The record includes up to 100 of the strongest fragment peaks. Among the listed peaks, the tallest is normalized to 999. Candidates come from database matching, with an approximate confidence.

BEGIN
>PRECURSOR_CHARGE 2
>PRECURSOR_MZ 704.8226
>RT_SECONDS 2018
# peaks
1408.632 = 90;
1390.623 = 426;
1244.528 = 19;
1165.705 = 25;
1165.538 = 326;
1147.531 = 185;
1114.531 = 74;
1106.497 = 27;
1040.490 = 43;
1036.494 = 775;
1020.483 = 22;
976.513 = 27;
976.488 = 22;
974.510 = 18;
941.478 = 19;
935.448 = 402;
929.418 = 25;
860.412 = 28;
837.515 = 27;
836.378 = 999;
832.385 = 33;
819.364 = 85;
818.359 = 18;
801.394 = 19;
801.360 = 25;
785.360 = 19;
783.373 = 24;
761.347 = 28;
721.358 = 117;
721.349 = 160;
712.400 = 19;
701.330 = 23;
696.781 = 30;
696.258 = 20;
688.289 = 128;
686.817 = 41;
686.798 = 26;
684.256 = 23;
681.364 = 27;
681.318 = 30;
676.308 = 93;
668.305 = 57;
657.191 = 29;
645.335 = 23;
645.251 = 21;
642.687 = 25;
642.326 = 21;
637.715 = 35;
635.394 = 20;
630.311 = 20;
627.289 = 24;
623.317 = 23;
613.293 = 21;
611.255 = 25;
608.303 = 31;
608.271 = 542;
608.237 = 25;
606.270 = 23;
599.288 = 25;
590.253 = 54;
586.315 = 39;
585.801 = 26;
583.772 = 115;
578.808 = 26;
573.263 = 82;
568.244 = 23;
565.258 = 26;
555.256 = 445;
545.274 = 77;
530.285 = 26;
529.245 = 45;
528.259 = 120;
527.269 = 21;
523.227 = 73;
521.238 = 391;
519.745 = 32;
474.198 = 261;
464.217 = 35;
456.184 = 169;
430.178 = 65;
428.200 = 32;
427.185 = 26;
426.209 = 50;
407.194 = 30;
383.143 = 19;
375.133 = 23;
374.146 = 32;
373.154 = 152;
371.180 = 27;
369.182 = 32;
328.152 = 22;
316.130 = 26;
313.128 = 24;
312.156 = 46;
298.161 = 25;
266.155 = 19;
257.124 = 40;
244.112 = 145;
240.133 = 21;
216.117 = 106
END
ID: GWETVDLSGGMEK
Confidence in the match: 0.99
Modified residues: none
Formula: C60H93N15O22S
Calculated mass: 1407.6340 Da
Precursor error: -2.4 ppm
Bonds covered: 10 of 12
Protein match: TonB-dependent receptor (CCNA_03227, A0A0H3CB54)
Interpreted peaks: a2 216.117, b2 244.112, internal-WE 316.130, b3 373.154, internal-GGME 375.133, y3 407.194, b4-H2O 456.184, y4 464.217, b4 474.198, y5 521.238, a5 545.274, b5-H2O 555.256, b5 573.263, y6-H2O 590.253, y6 608.271, y12++ 676.308, b6 688.289, y7 721.358, b7-H2O 783.373, y8-H2O 818.359, y8-NH3 819.364, y8 836.378, y9 935.448, y10 1036.494, y11-H2O 1147.531, y11 1165.538, b12-H2O 1244.528, parent 1408.632

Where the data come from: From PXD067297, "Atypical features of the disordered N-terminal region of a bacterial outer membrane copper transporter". Sample source (organism): Caulobacter vibrioides NA1000. The sample: strain: NA1000; medium: PYE. Protease used: trypsin. Measured on timsTOF Pro.